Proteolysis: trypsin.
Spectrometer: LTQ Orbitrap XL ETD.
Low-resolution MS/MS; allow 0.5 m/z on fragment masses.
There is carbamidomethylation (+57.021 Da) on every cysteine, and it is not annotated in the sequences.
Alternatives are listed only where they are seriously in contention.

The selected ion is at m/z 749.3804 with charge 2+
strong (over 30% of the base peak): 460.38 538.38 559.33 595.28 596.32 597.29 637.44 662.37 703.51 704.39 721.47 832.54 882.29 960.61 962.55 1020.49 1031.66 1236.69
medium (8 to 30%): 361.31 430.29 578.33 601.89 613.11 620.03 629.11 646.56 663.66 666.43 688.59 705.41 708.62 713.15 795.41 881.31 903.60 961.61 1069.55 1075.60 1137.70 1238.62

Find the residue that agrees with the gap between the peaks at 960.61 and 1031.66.
The gap amounts to 71.05; the matching residue is alanine (A) at residue mass 71.04.

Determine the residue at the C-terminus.
K, that is, lysine.

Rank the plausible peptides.
1) [-17.0265]-QIAGNAGAEGSVVVDK (firm, 99%)

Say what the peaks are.
361.31 y3+, 460.38 y4+, 538.38 b6+, 559.33 y5+, 578.33 b7-NH3+, 595.28 b7+, 596.32 b7+ 13C, 601.89 y13++, 637.44 y14++, 646.56 y6+, 666.43 b8+, 703.51 y7+, 704.39 y7+ 13C, 795.41 b9+, 832.54 y8+, 903.60 y9+, 960.61 y10+, 961.61 y10+ 13C, 1031.66 y11+, 1137.70 b13+, 1236.69 b14+